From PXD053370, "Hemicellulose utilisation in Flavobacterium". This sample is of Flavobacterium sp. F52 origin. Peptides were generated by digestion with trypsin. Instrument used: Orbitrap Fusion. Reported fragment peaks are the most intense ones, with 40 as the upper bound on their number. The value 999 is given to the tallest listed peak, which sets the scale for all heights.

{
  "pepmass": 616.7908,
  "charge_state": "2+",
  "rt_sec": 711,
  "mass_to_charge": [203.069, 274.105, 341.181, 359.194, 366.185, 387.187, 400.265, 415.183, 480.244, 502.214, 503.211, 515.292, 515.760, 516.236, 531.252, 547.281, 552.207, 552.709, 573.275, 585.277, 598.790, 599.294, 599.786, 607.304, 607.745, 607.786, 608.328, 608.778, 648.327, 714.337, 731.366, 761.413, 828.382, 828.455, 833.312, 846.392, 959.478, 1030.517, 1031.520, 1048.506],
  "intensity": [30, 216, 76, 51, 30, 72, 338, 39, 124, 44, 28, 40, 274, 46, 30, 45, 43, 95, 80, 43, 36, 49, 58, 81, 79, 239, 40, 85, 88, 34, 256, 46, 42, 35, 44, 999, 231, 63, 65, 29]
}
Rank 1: SDAIDDTDPKR
Conf.: very high, 99%
Modifications: none; Explained intensity: 78%; Bonds covered: 7 of 10; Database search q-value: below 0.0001; Stretches of unproven order: D6-T7, P9-R11
What each peak is: 846.392 -> y7+; 400.265 -> y3+; 515.760 -> y9++; 731.366 -> y6+; 607.786 -> p-H2O++; 959.478 -> y8+; 274.105 -> b3+; 480.244 -> y8++; 573.275 -> y10++; 341.181 -> internal-DPK; 387.187 -> b4+; 1031.520 -> y9+ isotope; 1030.517 -> y9+; 359.194 -> a4+; 502.214 -> b5+; 833.312 -> b8+; 828.382 -> y7-H2O+; 515.292 -> y4+; 415.183 -> y7-NH3++; 714.337 -> y6-NH3+; 203.069 -> b2+; 366.185 -> y6++